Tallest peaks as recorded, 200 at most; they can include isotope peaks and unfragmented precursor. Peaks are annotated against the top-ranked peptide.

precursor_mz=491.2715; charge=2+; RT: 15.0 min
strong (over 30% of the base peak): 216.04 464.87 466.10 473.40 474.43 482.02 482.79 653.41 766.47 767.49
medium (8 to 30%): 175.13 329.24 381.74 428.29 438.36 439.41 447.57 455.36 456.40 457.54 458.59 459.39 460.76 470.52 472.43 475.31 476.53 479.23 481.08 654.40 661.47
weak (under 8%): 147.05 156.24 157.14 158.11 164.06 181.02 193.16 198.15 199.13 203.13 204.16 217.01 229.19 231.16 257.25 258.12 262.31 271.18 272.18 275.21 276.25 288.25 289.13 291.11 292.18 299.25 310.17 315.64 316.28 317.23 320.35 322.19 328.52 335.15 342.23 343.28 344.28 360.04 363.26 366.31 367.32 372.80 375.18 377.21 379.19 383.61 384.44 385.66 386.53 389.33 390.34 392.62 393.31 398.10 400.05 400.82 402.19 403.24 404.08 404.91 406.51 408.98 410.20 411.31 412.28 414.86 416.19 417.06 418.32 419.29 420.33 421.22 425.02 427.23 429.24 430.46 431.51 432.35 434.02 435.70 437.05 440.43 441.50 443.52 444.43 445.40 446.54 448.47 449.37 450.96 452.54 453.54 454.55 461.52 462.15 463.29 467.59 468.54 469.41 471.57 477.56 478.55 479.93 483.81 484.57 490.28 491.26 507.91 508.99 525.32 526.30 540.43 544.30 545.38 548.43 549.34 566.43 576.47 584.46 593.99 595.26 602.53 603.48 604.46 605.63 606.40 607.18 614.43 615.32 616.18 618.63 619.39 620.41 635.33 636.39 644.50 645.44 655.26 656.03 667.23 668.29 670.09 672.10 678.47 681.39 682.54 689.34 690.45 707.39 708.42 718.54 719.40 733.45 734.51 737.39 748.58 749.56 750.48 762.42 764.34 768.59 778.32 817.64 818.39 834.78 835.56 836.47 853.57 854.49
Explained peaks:
147.05 → y1
198.15 → b2-H2O
199.13 → b2-NH3
216.04 → b2
275.21 → y2
329.24 → b3
416.19 → b4
420.33 → y3-H2O
438.36 → y3
482.02 → precursor-H2O++
544.30 → b5
545.38 → b5 13C
566.43 → y4
653.41 → y5
654.40 → y5 13C
689.34 → b6-H2O
690.45 → b6-H2O 13C
707.39 → b6
766.47 → y6
767.49 → y6 13C
835.56 → b7
836.47 → b7 13C
Matches:
- SQLSQYKK - 0.99
Chemical formula: C43H72N12O14; Calculated monoisotopic mass: 980.5291 Da; Error: -0.7 ppm; Explained intensity: 28%; Backbone bonds with an ion: 6 of 7

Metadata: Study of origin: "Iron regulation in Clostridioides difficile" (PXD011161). The origin of the sample is Clostridioides difficile 050-P50-2011. Sample details: material: cells (cytoplasmic proteome); genotype: wild type; treatment: low iron; dose: 0.2 µM iron; time: exponential growth phase; medium: Clostridium difficile minimal medium (CDMM). Digestion protease: trypsin. The measurements used LTQ Orbitrap Elite as the mass spectrometer and CID for fragmentation. Expect fragment mass errors of up to 0.5 m/z.